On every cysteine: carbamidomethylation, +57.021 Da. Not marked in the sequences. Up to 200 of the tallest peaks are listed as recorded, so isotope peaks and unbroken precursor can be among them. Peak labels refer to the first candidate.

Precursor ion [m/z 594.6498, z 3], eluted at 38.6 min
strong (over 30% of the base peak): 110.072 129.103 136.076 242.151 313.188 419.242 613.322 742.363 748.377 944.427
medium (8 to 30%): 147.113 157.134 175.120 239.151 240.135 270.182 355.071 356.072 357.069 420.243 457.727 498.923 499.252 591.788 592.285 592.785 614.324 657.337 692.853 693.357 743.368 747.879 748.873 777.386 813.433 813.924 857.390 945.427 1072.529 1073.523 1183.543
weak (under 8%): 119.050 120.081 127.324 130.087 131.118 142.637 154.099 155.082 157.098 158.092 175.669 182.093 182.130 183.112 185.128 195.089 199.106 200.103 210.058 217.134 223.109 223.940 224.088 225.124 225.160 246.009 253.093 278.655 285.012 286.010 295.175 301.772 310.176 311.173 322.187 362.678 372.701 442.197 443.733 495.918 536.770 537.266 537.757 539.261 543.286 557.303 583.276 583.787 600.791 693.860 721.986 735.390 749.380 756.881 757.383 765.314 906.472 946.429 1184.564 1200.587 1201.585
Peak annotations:
175.120: y1 +R
322.187: y2 +F
419.242: y3 +P
278.655: y4^2+ +H
613.322: y5 +G
742.363: y6 +E
857.390: y7 +D
944.427: y8 +S
1072.529: y9 +K
536.770: y9^2+
1200.587: y10 +Q
600.791: y10^2+
657.337: y11^2+ +I
692.853: y12^2+ +A
756.881: y13^2+ +Q
813.433: y14^2+ +I
157.098: b2 +GV
270.182: b3 +I
158.092: y1-NH3
362.678: y6-H2O^2+
1183.543: y10-NH3
591.788: y10-H2O^2+
592.285: y10-NH3^2+
747.879: y13-H2O^2+
748.377: y13-NH3^2+
129.103: a2
157.134: int. AI-CO
185.128: int. AI
195.089: int. GH
200.103: int. QA
242.151: int. IQ
313.188: int. IQA
110.072: immonium H
120.081: immonium F
420.243: y3 isotope
592.785: y10-NH3^2+ isotope
614.324: y5 isotope
693.357: y12^2+ isotope
693.860: y12^2+ 2nd isotope
743.368: y6 isotope
748.873: y13-NH3^2+ isotope
749.380: y13-NH3^2+ 2nd isotope
757.383: y13^2+ isotope
945.427: y8 isotope
946.429: y8 2nd isotope
1073.523: y9 isotope
1201.585: y10 isotope
Rank 1: GVIQAIQKSDEGHPFR
Estimated confidence: 0.99
Elemental formula: C78H124N24O24
Precursor error: +3.1 ppm
Explained intensity: 69%
Bonds covered: 14 of 15
Taxon: Homo sapiens
Observed mass: 1780.928 Da

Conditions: The sample was prepared from Homo sapiens. Digestion protease: trypsin. Frag. method: HCD.